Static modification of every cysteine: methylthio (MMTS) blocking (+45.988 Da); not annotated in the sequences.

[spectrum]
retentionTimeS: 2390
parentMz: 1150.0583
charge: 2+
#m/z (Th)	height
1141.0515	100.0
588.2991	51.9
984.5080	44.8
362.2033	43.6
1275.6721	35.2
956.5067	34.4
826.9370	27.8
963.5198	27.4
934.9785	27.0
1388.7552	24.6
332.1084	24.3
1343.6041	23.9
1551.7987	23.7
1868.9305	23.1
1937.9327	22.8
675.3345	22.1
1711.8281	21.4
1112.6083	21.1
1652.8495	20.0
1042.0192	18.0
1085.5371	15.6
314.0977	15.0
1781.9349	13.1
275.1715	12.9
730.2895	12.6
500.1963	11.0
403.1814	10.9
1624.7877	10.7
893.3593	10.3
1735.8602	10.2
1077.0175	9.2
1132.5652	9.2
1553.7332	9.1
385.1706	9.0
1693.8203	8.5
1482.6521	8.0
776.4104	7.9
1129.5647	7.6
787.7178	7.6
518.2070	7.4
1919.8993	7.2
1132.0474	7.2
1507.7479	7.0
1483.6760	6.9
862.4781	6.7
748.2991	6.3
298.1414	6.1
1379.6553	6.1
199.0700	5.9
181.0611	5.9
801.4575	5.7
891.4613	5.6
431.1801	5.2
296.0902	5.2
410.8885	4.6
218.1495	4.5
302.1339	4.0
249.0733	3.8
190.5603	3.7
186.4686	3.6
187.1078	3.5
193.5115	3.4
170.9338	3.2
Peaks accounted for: 1141.0515 = prec-H2O++, 588.2991 = y6+, 984.5080 = y18++, 362.2033 = y4+, 1275.6721 = y12+, 956.5067 = y10+, 826.9370 = y15++, 934.9785 = y17++, 1388.7552 = y13+, 332.1084 = b3+, 1343.6041 = b11+, 1551.7987 = y14+, 1868.9305 = y17+, 1937.9327 = b17+, 675.3345 = y7+, 1711.8281 = b15+, 1112.6083 = y11+, 1652.8495 = y15+, 1042.0192 = y19++, 1085.5371 = y20++, 314.0977 = b3-H2O+, 1781.9349 = y16+, 275.1715 = y3+, 730.2895 = b7-H2O+, 500.1963 = b5-H2O+, 403.1814 = a4+, 1624.7877 = b14+, 893.3593 = b8-H2O+, 1077.0175 = b20++, 1553.7332 = b13+, 385.1706 = int. ASPE, 1693.8203 = b15-H2O+, 776.4104 = y14++, 518.2070 = b5+, 1919.8993 = b17-H2O+, 748.2991 = b7+, 199.0700 = b2-H2O+, 891.4613 = y16++, 431.1801 = b4+, 218.1495 = y2+, 302.1339 = int. SDV, 187.1078 = int. VS
Best hit: ESDVSETYIYRPLASPESGAK - secure
Elemental formula: C100H155N25O37 | Precursor mass error: +0.2 ppm | Precursor neutral mass: 2298.102 Da

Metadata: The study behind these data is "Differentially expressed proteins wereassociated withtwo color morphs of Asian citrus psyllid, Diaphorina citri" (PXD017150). The sample originates from Diaphorina citri. Whole psyllids cryoground, TCA/acetone precipitation, urea/TEAB resuspension, DTT reduction, MMTS alkylation, trypsin digestion, MCX SPE cleanup; LC-MS/MS on a Q Exactive. Peptides were produced with trypsin as the protease. Measured on Q Exactive.